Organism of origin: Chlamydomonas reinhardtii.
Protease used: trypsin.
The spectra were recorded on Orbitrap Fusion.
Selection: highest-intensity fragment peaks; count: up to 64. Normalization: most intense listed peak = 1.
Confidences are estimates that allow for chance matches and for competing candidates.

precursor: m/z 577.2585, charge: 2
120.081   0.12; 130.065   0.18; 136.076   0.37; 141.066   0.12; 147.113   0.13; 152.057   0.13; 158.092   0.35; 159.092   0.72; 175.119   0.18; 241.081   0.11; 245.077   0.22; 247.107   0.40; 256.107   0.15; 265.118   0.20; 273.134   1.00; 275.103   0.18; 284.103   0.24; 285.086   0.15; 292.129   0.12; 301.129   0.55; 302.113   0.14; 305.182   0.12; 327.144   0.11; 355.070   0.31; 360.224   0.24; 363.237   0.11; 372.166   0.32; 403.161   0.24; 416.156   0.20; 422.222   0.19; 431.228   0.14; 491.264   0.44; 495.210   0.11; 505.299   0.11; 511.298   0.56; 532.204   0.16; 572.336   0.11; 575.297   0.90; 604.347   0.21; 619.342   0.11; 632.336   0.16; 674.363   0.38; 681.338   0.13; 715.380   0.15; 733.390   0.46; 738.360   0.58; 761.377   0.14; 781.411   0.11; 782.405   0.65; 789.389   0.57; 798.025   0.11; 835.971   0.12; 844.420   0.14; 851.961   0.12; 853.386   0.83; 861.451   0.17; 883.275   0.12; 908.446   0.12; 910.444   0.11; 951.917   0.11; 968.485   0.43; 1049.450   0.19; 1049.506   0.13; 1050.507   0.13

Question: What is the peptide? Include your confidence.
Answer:
- NWDYPGM[+15.9949]VR 99%

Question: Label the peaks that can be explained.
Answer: 136.076 = immonium Y, 158.092 = y1-NH3+, 159.092 = immonium W, 175.119 = y1+, 273.134 = a2+, 284.103 = b2-NH3+, 301.129 = b2+, 416.156 = b3+, 511.298 = y5-CH4SO+, 575.297 = y5+, 674.363 = y6-CH4SO+, 738.360 = y6+, 789.389 = y7-CH4SO+, 853.386 = y7+